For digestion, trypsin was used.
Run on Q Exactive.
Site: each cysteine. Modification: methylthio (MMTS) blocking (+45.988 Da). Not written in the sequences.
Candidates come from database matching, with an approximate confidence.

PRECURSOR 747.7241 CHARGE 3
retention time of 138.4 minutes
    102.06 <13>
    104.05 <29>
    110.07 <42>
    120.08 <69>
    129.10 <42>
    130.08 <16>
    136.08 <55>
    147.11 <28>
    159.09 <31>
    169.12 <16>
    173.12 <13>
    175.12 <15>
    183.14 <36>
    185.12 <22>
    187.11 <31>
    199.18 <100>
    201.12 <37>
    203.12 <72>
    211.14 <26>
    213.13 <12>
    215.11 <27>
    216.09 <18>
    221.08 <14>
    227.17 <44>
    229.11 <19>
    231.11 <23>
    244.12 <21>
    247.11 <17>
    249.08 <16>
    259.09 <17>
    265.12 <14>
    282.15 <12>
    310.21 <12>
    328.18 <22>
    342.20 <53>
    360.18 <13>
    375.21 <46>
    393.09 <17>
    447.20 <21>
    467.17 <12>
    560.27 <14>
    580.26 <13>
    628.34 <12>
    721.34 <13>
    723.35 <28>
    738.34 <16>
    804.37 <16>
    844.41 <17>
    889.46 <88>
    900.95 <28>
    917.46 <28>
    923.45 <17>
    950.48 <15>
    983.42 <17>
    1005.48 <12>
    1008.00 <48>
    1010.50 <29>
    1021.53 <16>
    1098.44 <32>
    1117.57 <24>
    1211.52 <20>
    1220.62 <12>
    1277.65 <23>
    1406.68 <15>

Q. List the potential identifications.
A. LLDVLSGHEGPISSLSFNPMK, very high, 99%

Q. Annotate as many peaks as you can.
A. 102.06 -> immonium E; 104.05 -> immonium M; 110.07 -> immonium H; 120.08 -> immonium F; 147.11 -> y1; 342.20 -> b3; 375.21 -> y3; 723.35 -> y6; 844.41 -> y16²⁺; 900.95 -> y17²⁺; 923.45 -> y8; 950.48 -> y18²⁺; 1008.00 -> y19²⁺; 1010.50 -> y9; 1021.53 -> b10; 1220.62 -> y11; 1277.65 -> y12; 1406.68 -> y13

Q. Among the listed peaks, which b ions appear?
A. b3 and b10.